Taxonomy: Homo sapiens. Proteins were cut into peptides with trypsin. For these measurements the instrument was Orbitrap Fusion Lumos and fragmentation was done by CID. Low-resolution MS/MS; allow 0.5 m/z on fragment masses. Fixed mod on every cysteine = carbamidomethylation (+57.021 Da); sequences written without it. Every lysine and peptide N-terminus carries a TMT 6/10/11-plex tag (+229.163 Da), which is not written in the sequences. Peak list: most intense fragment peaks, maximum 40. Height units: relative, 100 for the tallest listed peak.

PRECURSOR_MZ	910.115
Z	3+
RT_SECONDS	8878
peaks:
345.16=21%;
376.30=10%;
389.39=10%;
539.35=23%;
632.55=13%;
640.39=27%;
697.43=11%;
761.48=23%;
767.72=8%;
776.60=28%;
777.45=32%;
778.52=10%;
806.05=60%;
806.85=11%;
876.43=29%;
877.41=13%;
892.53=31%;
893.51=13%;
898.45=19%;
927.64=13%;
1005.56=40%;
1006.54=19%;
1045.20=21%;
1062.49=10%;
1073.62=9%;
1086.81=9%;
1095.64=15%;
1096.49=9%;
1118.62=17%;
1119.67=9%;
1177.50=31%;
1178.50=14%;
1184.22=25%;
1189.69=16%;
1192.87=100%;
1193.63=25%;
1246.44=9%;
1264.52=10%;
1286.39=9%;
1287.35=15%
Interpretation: N[Deamidated]GMVEDWDSFQAILDHTYK
Confidence in the match: probable
Competing matches: -
Calculated monoisotopic mass: 2727.3256 Da
Explained intensity: 79%
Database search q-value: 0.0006
Protein's organism: Homo sapiens
Observed mass: 2727.323 Da
Residues the ladder does not order: G2-D6, F10-Q11
Assignments:
- 1192.87: y18²⁺
- 806.05: b12²⁺
- 1005.56: y6
- 777.45: y4
- 892.53: y5
- 1177.50: b8
- 876.43: b6
- 776.60: y11²⁺
- 640.39: y3
- 539.35: y2
- 761.48: b11-H2O²⁺ or b5
- 345.16: b1
- 1045.20: b16²⁺
- 1006.54: y6 iso1
- 1118.62: y7
- 1189.69: y8
- 1095.64: b17²⁺
- 1178.50: b8 iso1
- 893.51: y5 iso1
- 877.41: b6 iso1
- 697.43: b10-H2O²⁺
- 778.52: y4 iso1
- 389.39: y4²⁺
- 1264.52: b9
- 1062.49: b7
- 376.30: y1
- 1119.67: y7 iso1